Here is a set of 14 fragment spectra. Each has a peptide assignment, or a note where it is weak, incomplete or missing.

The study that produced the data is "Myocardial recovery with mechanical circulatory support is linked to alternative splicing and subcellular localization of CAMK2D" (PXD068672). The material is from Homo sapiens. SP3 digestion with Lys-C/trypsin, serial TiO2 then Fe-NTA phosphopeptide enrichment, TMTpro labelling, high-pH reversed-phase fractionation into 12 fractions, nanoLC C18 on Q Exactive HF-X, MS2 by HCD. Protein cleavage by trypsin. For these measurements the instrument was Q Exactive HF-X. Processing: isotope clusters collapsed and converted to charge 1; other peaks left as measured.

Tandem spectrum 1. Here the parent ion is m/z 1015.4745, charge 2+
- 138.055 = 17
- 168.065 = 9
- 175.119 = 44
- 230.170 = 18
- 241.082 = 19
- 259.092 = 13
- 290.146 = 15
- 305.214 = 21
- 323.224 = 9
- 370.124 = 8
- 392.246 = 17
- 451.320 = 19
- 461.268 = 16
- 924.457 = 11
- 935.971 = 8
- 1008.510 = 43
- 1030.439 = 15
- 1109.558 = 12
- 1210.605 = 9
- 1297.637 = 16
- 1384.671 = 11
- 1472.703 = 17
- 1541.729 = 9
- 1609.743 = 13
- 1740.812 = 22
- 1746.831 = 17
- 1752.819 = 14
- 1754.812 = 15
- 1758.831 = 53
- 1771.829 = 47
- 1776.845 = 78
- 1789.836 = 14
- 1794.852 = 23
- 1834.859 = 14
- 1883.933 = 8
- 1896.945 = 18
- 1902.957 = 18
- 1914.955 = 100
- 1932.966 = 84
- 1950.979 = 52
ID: [TMTpro]-SS[Phospho]SSSTTPTSANSLYR
Confidence in the match: low
Lower-ranked matches: [TMTpro]-SSS[Phospho]SSTTPTSANSLYR, very low
Localization is not certain.
Measured neutral mass: 2028.934 Da
Marked peaks, assuming the first:
m/z 175.12: y(1)+
m/z 305.21: whole tag
m/z 392.25: b(1)+
m/z 461.27: b(2)-H3PO4+
m/z 924.46: b(7)-H3PO4+
m/z 1008.51: y(9)+
m/z 1109.56: y(10)+
m/z 1210.61: y(11)+
m/z 1297.64: y(12)+
m/z 1384.67: y(13)+

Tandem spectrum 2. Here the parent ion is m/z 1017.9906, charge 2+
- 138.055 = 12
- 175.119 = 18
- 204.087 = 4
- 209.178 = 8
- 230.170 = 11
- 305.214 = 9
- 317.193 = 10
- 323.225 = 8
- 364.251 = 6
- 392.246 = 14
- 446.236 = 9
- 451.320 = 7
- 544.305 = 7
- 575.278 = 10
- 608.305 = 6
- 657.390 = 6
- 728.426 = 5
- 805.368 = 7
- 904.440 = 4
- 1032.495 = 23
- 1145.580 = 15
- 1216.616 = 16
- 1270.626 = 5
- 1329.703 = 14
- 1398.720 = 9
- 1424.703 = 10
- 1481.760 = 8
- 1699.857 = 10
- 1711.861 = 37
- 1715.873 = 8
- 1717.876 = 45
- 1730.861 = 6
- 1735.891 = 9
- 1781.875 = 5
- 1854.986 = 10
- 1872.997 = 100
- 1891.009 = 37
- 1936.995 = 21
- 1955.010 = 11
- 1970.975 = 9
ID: [TMTpro]-SM[Oxidation]S[Phospho]LALGAVTEEEAAR
Confidence in the match: very high
PTMs: a TMTpro tag on the N-terminus, oxidation on M2 and phosphorylation on S3 | Theoretical neutral mass: 2033.9665 Da | Bond coverage: 11 of 15 | Measured neutral mass: 2033.967 Da | Order not shown by the fragments: M2-S3, G7-A8, T10-E11
Marked peaks:
m/z 175.12: y(1)+
m/z 305.21: whole tag
m/z 317.19: y(3)+
m/z 364.25: a(1)+
m/z 392.25: b(1)+
m/z 446.24: y(4)+
m/z 575.28: y(5)+
m/z 608.31: b(3)-H3PO4+
m/z 805.37: y(7)+
m/z 904.44: y(8)+
m/z 1032.50: y(10)+
m/z 1145.58: y(11)+
m/z 1216.62: y(12)+
m/z 1329.70: y(13)+
m/z 1398.72: y(14)-H3PO4+

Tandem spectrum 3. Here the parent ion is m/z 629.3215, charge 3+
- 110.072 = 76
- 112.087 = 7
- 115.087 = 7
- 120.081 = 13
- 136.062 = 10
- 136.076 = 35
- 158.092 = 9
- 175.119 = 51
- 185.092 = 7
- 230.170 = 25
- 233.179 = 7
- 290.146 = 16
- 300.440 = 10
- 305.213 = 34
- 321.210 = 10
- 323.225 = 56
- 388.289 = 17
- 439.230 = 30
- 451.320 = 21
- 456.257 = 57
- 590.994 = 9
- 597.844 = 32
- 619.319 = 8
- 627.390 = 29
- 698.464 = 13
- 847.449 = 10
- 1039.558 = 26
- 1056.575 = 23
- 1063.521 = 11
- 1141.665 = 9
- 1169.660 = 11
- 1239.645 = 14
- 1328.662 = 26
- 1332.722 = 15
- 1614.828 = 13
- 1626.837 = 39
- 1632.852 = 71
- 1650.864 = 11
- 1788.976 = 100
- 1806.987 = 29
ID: [TMTpro]-RPSVS[Phospho]ENLYPPSR
Confidence in the match: moderate
Lower-ranked matches: [TMTpro]-RPS[Phospho]VSENLYPPSR, very low
Localization is not certain.
Measured neutral mass: 1884.943 Da
Marked peaks, assuming the first:
m/z 112.09: R-NH3 immonium
m/z 136.08: Y immonium
m/z 158.09: y(1)-NH3+
m/z 175.12: y(1)+
m/z 305.21: whole tag
m/z 439.23: y(4)-NH3+
m/z 456.26: y(4)+
m/z 619.32: y(5)+
m/z 627.39: b(3)-H2O+
m/z 1056.58: b(7)-H3PO4+
m/z 1169.66: b(8)-H3PO4+
m/z 1332.72: b(9)-H3PO4+

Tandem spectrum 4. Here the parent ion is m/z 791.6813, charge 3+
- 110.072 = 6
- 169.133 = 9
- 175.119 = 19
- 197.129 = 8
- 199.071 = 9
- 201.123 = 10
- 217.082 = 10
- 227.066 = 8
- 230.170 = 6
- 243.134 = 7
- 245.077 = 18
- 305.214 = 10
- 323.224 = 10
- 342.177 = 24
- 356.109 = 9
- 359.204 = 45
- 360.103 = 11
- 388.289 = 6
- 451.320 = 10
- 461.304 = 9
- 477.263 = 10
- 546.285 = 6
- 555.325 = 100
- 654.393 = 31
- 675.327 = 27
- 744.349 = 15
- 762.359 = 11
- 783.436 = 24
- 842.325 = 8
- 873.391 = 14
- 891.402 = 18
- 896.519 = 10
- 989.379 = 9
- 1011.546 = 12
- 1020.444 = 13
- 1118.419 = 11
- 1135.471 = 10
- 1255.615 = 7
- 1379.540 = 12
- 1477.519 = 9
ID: [TMTpro]-GDS[Phospho]ESEEDEDLEVPVPSR
Confidence in the match: very high
PTMs: a TMTpro tag on the N-terminus and phosphorylation on S3 | Theoretical neutral mass: 2372.0229 Da | Bond coverage: 10 of 17 | Measured neutral mass: 2372.022 Da | Order not shown by the fragments: G1-D2, S3-E6, D8-E9, P14-V15, P16-S17
Marked peaks:
m/z 169.13: VP-CO internal
m/z 175.12: y(1)+
m/z 197.13: VP internal
m/z 199.07: ES-H2O internal
m/z 217.08: ES internal
m/z 227.07: ED-H2O internal
m/z 243.13: LE internal
m/z 245.08: ED internal
m/z 305.21: whole tag
m/z 342.18: y(3)-NH3+
m/z 359.20: y(3)+
m/z 360.10: DED internal
m/z 477.26: b(2)+
m/z 546.29: b(3)-H3PO4+
m/z 555.33: y(5)+
m/z 654.39: y(6)+
m/z 675.33: b(4)-H3PO4+
m/z 762.36: b(5)-H3PO4+
m/z 783.44: y(7)+
m/z 842.33: b(5)-H2O+
m/z 891.40: b(6)-H3PO4+
m/z 896.52: y(8)+
m/z 989.38: b(6)+
m/z 1011.55: y(9)+
m/z 1020.44: b(7)-H3PO4+
m/z 1118.42: b(7)+
m/z 1135.47: b(8)-H3PO4+
m/z 1255.62: y(11)+
m/z 1379.54: b(10)-H3PO4+
m/z 1477.52: b(10)+

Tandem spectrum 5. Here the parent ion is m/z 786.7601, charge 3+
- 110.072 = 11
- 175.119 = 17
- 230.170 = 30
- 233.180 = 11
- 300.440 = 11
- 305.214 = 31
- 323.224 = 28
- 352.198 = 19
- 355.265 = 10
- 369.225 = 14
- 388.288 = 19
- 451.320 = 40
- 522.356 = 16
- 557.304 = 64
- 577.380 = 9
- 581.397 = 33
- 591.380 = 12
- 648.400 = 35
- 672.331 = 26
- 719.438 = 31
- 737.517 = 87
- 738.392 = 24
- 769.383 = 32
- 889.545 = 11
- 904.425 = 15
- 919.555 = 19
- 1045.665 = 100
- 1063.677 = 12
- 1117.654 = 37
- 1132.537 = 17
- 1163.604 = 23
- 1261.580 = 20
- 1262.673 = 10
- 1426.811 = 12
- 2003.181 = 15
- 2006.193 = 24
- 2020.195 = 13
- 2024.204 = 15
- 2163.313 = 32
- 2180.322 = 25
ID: [TMTpro]-K[TMTpro]PQT[Phospho]PTSLAGS[Phospho]AK[TMTpro]
Confidence in the match: moderate
Lower-ranked matches: [TMTpro]-K[TMTpro]PQTPT[Phospho]SLAGS[Phospho]AK[TMTpro], very low
Localization is not certain.
Measured neutral mass: 2357.258 Da
Marked peaks, assuming the first:
m/z 305.21: whole tag
m/z 451.32: y(1)+
m/z 522.36: y(2)+
m/z 591.38: y(3)-H3PO4+
m/z 648.40: y(4)-H3PO4+
m/z 672.33: y(3)-NH3+
m/z 719.44: y(5)-H3PO4+
m/z 737.52: b(1)+
m/z 919.56: y(7)-H3PO4+
m/z 1045.67: b(4)-H3PO4+
m/z 1117.65: y(9)-H3PO4+

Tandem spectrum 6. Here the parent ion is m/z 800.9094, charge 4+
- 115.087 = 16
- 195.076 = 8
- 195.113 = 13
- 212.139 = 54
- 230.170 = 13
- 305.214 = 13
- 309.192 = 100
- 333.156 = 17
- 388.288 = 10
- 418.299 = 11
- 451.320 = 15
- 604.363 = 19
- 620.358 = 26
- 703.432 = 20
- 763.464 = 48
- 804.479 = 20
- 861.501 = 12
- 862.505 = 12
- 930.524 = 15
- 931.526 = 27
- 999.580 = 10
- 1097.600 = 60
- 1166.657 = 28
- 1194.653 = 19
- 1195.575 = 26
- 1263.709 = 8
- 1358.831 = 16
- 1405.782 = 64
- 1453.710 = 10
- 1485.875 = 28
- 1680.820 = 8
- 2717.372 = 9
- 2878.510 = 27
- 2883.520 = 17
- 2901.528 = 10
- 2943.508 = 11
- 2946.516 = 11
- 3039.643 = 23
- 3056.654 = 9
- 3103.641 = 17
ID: [TMTpro]-SLDFFRS[Phospho]M[Oxidation]DDIDYK[TMTpro]PTNK[TMTpro]
Confidence in the match: low
Lower-ranked matches: [TMTpro]-SLDFFRSM[Oxidation]DDIDY[Phospho]K[TMTpro]PTNK[TMTpro], very low
Localization is not certain.
Measured neutral mass: 3199.608 Da
Marked peaks, assuming the first:
m/z 305.21: whole tag
m/z 451.32: y(1)+
m/z 620.36: b(3)+
m/z 763.46: y(4)+
m/z 1358.83: y(6)+

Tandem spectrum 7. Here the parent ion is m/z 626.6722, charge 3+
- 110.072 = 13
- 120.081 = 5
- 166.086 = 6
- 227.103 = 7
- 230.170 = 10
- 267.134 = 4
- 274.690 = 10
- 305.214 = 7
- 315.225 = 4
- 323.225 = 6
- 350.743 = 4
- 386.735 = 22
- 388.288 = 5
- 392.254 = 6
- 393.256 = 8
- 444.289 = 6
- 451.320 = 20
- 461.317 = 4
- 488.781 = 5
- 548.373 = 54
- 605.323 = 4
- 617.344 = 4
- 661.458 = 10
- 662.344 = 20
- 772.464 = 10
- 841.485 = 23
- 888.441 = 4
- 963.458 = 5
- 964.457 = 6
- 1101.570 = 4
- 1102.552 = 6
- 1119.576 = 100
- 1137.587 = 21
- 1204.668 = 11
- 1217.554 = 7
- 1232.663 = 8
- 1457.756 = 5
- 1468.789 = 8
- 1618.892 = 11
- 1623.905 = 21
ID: [TMTpro]-RPVDS[Phospho]YDIPK[TMTpro]
Confidence in the match: very high
PTMs: a TMTpro tag on the N-terminus, phosphorylation on S5 and a TMTpro tag on K10 | Theoretical neutral mass: 1876.9945 Da | Bond coverage: 5 of 9 | Measured neutral mass: 1876.995 Da | Order not shown by the fragments: P2-D4, S5-D7
Marked peaks:
m/z 274.69: y(2)++
m/z 305.21: whole tag
m/z 386.74: b(4)++
m/z 451.32: y(1)+
m/z 461.32: b(1)+
m/z 548.37: y(2)+
m/z 661.46: y(3)+
m/z 772.46: b(4)+
m/z 841.49: b(5)-H3PO4+
m/z 1119.58: b(7)-H3PO4+
m/z 1217.55: b(7)+
m/z 1232.66: b(8)-H3PO4+

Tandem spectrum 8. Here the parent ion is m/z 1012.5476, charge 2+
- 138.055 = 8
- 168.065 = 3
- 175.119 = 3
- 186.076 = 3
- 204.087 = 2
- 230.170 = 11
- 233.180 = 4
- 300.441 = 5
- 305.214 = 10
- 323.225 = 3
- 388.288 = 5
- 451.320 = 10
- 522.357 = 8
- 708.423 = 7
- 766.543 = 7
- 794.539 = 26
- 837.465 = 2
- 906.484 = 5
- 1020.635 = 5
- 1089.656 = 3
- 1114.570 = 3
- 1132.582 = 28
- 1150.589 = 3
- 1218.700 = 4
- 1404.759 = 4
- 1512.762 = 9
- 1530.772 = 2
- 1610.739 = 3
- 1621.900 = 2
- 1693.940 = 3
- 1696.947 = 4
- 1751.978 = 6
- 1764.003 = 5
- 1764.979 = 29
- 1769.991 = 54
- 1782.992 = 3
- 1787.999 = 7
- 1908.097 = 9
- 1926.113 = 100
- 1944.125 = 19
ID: [TMTpro]-GK[TMTpro]PES[Phospho]EGEAK[TMTpro]
Confidence in the match: very high
PTMs: a TMTpro tag on the N-terminus, a TMTpro tag on K2, phosphorylation on S5 and a TMTpro tag on K10 | Theoretical neutral mass: 2023.0809 Da | Bond coverage: 6 of 9 | Measured neutral mass: 2023.081 Da | Order not shown by the fragments: G1-K2, P3-E4, G7-E8
Marked peaks:
m/z 305.21: whole tag
m/z 451.32: y(1)+
m/z 522.36: y(2)+
m/z 708.42: y(4)+
m/z 766.54: a(2)+
m/z 794.54: b(2)+
m/z 837.47: y(5)+
m/z 906.48: y(6)-H3PO4+
m/z 1020.64: b(4)+
m/z 1089.66: b(5)-H3PO4+
m/z 1132.58: y(8)-H3PO4+
m/z 1218.70: b(6)-H3PO4+
m/z 1404.76: b(8)-H3PO4+

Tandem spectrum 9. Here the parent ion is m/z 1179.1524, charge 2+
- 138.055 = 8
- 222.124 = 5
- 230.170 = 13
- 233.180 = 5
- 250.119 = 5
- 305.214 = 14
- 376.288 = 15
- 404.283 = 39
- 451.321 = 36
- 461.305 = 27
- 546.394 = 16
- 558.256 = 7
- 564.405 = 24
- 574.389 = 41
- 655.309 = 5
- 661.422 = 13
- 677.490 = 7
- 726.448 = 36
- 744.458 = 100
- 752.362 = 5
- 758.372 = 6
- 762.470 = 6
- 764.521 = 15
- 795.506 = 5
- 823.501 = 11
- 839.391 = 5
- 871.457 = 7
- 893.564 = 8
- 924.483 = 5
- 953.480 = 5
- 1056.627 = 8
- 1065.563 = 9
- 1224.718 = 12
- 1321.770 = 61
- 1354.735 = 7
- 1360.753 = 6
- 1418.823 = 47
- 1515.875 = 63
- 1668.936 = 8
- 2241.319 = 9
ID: [TMTpro]-VGLST[Phospho]PPPPAYESIIK[TMTpro]
Confidence in the match: very high
PTMs: a TMTpro tag on the N-terminus, phosphorylation on T5 and a TMTpro tag on K16 | Theoretical neutral mass: 2356.2940 Da | Bond coverage: 14 of 15 | Measured neutral mass: 2356.290 Da | Order not shown by the fragments: P9-A10
Marked peaks:
m/z 305.21: whole tag
m/z 376.29: a(1)+
m/z 404.28: b(1)+
m/z 451.32: y(1)+
m/z 461.31: b(2)+
m/z 546.39: a(3)+
m/z 558.26: PPAYE internal
m/z 564.41: y(2)+
m/z 574.39: b(3)+
m/z 655.31: PPPAYE internal
m/z 661.42: b(4)+
m/z 677.49: y(3)+
m/z 744.46: b(5)-H3PO4+
m/z 764.52: y(4)+
m/z 893.56: y(5)+
m/z 1056.63: y(6)+
m/z 1224.72: y(8)+
m/z 1321.77: y(9)+
m/z 1418.82: y(10)+
m/z 1515.88: y(11)+

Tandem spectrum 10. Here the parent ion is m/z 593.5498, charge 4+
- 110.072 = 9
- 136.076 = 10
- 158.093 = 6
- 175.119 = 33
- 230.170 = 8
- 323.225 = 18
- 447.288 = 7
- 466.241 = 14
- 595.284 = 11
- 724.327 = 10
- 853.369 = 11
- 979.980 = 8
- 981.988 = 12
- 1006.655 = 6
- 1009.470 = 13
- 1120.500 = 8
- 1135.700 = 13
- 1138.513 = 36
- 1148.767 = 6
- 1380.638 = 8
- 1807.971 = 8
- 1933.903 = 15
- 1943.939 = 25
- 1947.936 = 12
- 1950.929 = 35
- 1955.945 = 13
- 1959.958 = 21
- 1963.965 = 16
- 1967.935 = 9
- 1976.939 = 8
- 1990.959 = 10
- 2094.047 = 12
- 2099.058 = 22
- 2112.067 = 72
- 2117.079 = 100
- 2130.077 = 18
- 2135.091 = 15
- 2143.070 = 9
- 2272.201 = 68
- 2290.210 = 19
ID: [TMTpro]-S[Phospho]K[TMTpro]SIEEREEEYQR
Confidence in the match: low
Lower-ranked matches: [TMTpro]-SK[TMTpro]S[Phospho]IEEREEEYQR, low
Localization is not certain.
Measured neutral mass: 2370.170 Da
Marked peaks, assuming the first:
m/z 136.08: Y immonium
m/z 158.09: y(1)-NH3+
m/z 175.12: y(1)+
m/z 447.29: b(3)-H3PO4++
m/z 466.24: y(3)+
m/z 595.28: y(4)+
m/z 724.33: y(5)+
m/z 853.37: y(6)+
m/z 1006.66: b(4)-H3PO4+
m/z 1009.47: y(7)+
m/z 1120.50: y(8)-H2O+
m/z 1135.70: b(5)-H3PO4+
m/z 1138.51: y(8)+
m/z 1380.64: y(10)+
m/z 1807.97: b(10)-H3PO4+

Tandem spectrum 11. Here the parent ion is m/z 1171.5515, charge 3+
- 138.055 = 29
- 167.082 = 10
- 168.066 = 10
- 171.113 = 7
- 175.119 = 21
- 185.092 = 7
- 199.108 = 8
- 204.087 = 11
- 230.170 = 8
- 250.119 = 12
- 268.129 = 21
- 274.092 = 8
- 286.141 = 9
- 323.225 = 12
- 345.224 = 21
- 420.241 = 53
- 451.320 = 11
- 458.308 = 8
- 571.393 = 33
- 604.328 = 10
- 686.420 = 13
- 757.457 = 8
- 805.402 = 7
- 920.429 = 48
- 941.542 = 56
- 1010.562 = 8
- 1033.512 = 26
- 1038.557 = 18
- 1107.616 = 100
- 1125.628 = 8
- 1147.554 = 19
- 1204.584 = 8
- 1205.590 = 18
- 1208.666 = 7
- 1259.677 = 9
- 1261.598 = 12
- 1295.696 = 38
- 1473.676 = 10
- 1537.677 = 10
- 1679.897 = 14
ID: [TMTpro]-DPSSNDINGGM[Oxidation]EPTPSTVSTPS[Phospho]PSADLLGLR
Confidence in the match: very high
PTMs: a TMTpro tag on the N-terminus, oxidation on M11 and phosphorylation on S22 | Theoretical neutral mass: 3511.6350 Da | Bond coverage: 17 of 30 | Measured neutral mass: 3511.633 Da | Order not shown by the fragments: P2-S3, S4-N5, M11-E12, P13-T20, P21-S22, P23-S24, G29-L30
Marked peaks:
m/z 167.08: PS-H2O internal
m/z 171.11: LG internal
m/z 175.12: y(1)+
m/z 185.09: PS internal
m/z 199.11: PT internal
m/z 268.13: TPS-H2O internal
m/z 286.14: TPS internal
m/z 345.22: y(3)+
m/z 420.24: b(1)+
m/z 458.31: y(4)+
m/z 571.39: y(5)+
m/z 604.33: b(3)+
m/z 686.42: y(6)+
m/z 757.46: y(7)+
m/z 805.40: b(5)+
m/z 920.43: b(6)+
m/z 941.54: y(9)+
m/z 1010.56: y(10)-H3PO4+
m/z 1033.51: b(7)+
m/z 1107.62: y(11)-H3PO4+
m/z 1147.55: b(8)+
m/z 1204.58: b(9)+
m/z 1205.59: y(11)+
m/z 1208.67: y(12)-H3PO4+
m/z 1261.60: b(10)+
m/z 1295.70: y(13)-H3PO4+
m/z 1473.68: b(12)-CH4SO+
m/z 1537.68: b(12)+
m/z 1679.90: y(17)-H3PO4+

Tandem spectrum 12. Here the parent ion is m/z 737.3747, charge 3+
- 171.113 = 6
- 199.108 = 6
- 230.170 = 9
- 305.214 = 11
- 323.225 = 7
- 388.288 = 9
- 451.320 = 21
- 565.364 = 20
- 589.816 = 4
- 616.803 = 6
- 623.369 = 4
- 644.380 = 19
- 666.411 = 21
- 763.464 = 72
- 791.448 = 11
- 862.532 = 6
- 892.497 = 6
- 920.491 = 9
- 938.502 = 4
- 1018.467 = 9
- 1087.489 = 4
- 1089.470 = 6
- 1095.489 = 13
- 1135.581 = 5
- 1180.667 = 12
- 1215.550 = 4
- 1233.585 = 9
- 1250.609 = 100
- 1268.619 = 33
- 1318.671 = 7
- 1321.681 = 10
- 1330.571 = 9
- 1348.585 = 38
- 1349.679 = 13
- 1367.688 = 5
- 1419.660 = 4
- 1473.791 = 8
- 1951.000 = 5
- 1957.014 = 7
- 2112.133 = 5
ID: [TMTpro]-RNS[Phospho]FESQDVPTNK[TMTpro]
Confidence in the match: high
Lower-ranked matches: [TMTpro]-RNSFES[Phospho]QDVPTNK[TMTpro], very low
Localization is not certain.
PTMs: a TMTpro tag on the N-terminus, phosphorylation on S3 and a TMTpro tag on K13 | Theoretical neutral mass: 2209.1026 Da | Bond coverage: 7 of 12 | Measured neutral mass: 2209.102 Da | Order not shown by the fragments: R1-F4, S6-D8
Marked peaks, assuming the first:
m/z 171.11: PT-CO internal
m/z 199.11: PT internal
m/z 305.21: whole tag
m/z 451.32: y(1)+
m/z 565.36: y(2)+
m/z 644.38: b(3)-H3PO4+
m/z 666.41: y(3)+
m/z 763.46: y(4)+
m/z 791.45: b(4)-H3PO4+
m/z 862.53: y(5)+
m/z 920.49: b(5)-H3PO4+
m/z 1018.47: b(5)+
m/z 1087.49: b(6)-H2O+
m/z 1135.58: b(7)-H3PO4+
m/z 1215.55: b(7)-H2O+
m/z 1250.61: b(8)-H3PO4+
m/z 1321.68: y(9)+
m/z 1330.57: b(8)-H2O+
m/z 1348.59: b(8)+
m/z 1349.68: b(9)-H3PO4+

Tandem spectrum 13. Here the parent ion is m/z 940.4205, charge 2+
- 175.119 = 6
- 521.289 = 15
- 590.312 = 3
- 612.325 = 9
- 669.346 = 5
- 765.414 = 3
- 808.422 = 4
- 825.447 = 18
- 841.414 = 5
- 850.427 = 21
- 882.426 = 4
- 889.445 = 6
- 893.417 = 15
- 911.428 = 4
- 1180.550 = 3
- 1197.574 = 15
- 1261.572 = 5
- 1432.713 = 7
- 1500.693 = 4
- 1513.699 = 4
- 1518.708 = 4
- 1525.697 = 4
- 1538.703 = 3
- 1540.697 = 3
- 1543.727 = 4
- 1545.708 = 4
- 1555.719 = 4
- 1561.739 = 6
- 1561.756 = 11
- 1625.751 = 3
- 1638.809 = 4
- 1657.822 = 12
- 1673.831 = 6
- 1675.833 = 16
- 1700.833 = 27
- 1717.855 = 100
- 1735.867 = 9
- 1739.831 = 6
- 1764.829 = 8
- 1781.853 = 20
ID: [TMTpro]-TDS[Phospho]TSDGRPAWM[Oxidation]R
Confidence in the match: low
Lower-ranked matches: [TMTpro]-TDSTS[Phospho]DGRPAWM[Oxidation]R, very low; [TMTpro]-TDST[Phospho]SDGRPAWM[Oxidation]R, very low
Localization is not certain.
Measured neutral mass: 1878.826 Da
Marked peaks, assuming the first:
m/z 175.12: y(1)+
m/z 521.29: b(2)+
m/z 590.31: b(3)-H3PO4+
m/z 612.33: y(5)-CH4SO+
m/z 825.45: y(7)-CH4SO+
m/z 889.45: y(7)+
m/z 893.42: b(6)-H3PO4+
m/z 1261.57: y(11)-H3PO4+
m/z 1540.70: b(11)-H2O+

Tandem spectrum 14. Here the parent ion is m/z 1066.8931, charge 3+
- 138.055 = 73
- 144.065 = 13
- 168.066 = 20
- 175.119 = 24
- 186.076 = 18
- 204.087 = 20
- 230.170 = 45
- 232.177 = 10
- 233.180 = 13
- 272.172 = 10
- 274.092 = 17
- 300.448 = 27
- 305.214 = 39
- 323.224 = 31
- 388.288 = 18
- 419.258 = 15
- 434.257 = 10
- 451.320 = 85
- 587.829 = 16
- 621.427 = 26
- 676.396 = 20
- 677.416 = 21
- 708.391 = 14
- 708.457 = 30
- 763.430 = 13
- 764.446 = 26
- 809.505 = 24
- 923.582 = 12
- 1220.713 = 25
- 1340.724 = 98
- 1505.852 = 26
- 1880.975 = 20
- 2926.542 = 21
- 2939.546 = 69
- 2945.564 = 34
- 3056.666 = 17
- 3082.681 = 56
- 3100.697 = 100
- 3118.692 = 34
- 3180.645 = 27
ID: [TMTpro]-NTGVSPASRPS[Phospho]PGTPTSPSNLTSGLK[TMTpro]
Confidence in the match: low
Lower-ranked matches: [TMTpro]-NTGVSPASRPSPGT[Phospho]PTSPSNLTSGLK[TMTpro], very low
Localization is not certain.
Measured neutral mass: 3197.657 Da
Marked peaks, assuming the first:
m/z 305.21: whole tag
m/z 419.26: b(1)+
m/z 451.32: y(1)+
m/z 587.83: b(9)++
m/z 621.43: y(3)+
m/z 676.40: b(4)+
m/z 708.46: y(4)+
m/z 763.43: b(5)+
m/z 809.51: y(5)+
m/z 1220.71: y(9)+
m/z 1340.72: b(11)-H3PO4+
m/z 1505.85: y(12)+
m/z 1880.98: b(17)-H3PO4+